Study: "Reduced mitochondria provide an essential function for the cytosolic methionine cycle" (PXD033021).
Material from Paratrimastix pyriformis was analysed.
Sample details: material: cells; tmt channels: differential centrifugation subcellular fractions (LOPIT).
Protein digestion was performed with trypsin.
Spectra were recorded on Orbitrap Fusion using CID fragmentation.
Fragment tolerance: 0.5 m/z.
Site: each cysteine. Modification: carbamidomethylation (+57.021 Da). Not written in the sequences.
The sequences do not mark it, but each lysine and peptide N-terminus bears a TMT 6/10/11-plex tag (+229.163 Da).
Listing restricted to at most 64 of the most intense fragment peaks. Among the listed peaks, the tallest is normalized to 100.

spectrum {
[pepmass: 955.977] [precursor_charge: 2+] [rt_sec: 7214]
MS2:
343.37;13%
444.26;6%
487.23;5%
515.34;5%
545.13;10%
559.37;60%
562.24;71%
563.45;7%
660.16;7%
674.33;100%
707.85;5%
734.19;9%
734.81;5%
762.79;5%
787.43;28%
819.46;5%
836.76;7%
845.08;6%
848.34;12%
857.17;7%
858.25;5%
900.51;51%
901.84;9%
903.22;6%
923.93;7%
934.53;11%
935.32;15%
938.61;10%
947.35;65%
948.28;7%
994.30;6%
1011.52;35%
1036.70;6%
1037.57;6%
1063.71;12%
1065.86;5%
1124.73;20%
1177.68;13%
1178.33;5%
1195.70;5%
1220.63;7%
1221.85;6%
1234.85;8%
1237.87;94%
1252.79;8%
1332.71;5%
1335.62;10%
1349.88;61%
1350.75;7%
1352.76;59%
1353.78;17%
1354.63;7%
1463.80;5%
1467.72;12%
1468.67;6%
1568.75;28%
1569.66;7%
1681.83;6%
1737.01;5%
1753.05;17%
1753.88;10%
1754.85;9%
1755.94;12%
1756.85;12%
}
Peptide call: LTDDLIYNGDNWSR
Probability: 99%
Modified residues: only the fixed ones; Calculated mass: 1909.9373 Da; Protein match: Beta-amylase (PAPYR_7290, A0ABQ8UFY0); Protein positions: 414-427; Order not shown by the fragments: W12-S13
Peak labels: 674.33: b4; 1237.87: y10; 562.24: y4; 947.35: parent-H2O^2; 1349.88: b10; 559.37: b3; 1352.76: y11; 900.51: b6; 1011.52: y8; 787.43: b5; 1568.75: y13; 1124.73: y9; 1353.78: y11 isotope; 343.37: b1; 1177.68: b8; 1467.72: y12; 848.34: y7; 1063.71: b7; 1335.62: y11-NH3; 734.19: y6; 1234.85: b9; 1569.66: y13 isotope; 1220.63: y10-NH3; 1350.75: b10 isotope; 444.26: b2; 1468.67: y12 isotope; 1332.71: b10-NH3; 1463.80: b11; 1737.01: b13